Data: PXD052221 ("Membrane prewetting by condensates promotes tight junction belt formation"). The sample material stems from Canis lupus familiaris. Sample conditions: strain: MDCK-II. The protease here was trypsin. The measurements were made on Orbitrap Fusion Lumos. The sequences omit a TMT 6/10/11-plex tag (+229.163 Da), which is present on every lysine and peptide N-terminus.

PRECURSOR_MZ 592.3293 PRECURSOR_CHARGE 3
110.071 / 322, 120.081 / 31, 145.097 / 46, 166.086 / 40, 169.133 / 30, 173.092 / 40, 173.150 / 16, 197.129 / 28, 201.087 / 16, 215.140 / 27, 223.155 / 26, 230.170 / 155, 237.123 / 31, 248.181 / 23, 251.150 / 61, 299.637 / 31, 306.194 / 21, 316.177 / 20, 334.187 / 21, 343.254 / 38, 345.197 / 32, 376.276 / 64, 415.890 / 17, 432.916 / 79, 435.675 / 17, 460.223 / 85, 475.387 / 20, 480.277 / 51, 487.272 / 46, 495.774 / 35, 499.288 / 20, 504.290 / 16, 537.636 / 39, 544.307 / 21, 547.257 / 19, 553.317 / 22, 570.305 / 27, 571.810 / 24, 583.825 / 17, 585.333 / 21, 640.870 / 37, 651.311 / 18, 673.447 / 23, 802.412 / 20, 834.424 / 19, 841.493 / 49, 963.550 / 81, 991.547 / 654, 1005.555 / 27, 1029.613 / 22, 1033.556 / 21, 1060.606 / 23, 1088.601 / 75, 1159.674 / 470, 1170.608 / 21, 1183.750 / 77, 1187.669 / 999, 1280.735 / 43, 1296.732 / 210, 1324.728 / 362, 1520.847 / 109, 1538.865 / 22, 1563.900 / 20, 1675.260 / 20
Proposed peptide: DDSSKPVHLTAF
P(correct): 0.99
PTMs: only the fixed ones
Theoretical neutral mass: 1773.9667 Da
Precursor mass error: -0.4 ppm
Explained intensity: 80%
Bonds covered: 9 of 11
Specificity: one end was not made by the enzyme
Residues whose order the peaks leave open: S4-K5, L9-T10
Fragment annotation:
110.071 / 322 (imm(H)), 120.081 / 31 (imm(F)), 145.097 / 46 (internal TA-CO), 166.086 / 40 (y1), 169.133 / 30 (internal PV-CO), 173.092 / 40 (internal TA), 173.150 / 16 (n/a), 197.129 / 28 (internal PV), 201.087 / 16 (n/a), 215.140 / 27 (internal LT), 223.155 / 26 (internal HL-CO), 230.170 / 155 (tag ion), 237.123 / 31 (y2), 248.181 / 23 (n/a), 251.150 / 61 (internal HL), 299.637 / 31 (n/a), 306.194 / 21 (n/a), 316.177 / 20 (n/a), 334.187 / 21 (internal PVH), 343.254 / 38 (n/a), 345.197 / 32 (b1), 376.276 / 64 (n/a), 415.890 / 17 (n/a), 432.916 / 79 (n/a), 435.675 / 17 (n/a), 460.223 / 85 (b2), 475.387 / 20 (n/a), 480.277 / 51 (n/a), 487.272 / 46 (b5-H2O++), 495.774 / 35 (n/a), 499.288 / 20 (n/a), 504.290 / 16 (n/a), 537.636 / 39 (n/a), 544.307 / 21 (n/a), 547.257 / 19 (b3), 553.317 / 22 (n/a), 570.305 / 27 (y5-H2O), 571.810 / 24 (n/a), 583.825 / 17 (n/a), 585.333 / 21 (b7-H2O++), 640.870 / 37 (n/a), 651.311 / 18 (n/a), 673.447 / 23 (n/a), 802.412 / 20 (n/a), 834.424 / 19 (n/a), 841.493 / 49 (n/a), 963.550 / 81 (a5), 991.547 / 654 (b5), 1005.555 / 27 (n/a), 1029.613 / 22 (n/a), 1033.556 / 21 (n/a), 1060.606 / 23 (a6), 1088.601 / 75 (b6), 1159.674 / 470 (a7), 1170.608 / 21 (n/a), 1183.750 / 77 (n/a), 1187.669 / 999 (b7), 1280.735 / 43 (n/a), 1296.732 / 210 (a8), 1324.728 / 362 (b8), 1520.847 / 109 (b10-H2O), 1538.865 / 22 (b10), 1563.900 / 20 (n/a), 1675.260 / 20 (n/a)